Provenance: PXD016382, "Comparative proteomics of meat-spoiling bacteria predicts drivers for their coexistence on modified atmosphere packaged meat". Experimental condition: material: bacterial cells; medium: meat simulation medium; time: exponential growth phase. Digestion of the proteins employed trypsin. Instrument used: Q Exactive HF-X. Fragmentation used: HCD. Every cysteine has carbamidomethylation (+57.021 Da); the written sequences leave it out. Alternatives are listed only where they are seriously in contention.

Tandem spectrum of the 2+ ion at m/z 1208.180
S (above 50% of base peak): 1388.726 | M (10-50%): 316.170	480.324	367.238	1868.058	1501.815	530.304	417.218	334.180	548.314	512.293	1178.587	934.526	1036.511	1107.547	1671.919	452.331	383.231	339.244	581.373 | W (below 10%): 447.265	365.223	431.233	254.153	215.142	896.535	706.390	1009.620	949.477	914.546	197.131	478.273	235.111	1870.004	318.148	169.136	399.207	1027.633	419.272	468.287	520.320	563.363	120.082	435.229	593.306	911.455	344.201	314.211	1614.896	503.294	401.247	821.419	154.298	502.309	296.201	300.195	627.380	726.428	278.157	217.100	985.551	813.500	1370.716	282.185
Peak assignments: no assignments
Plausible peptides: unidentified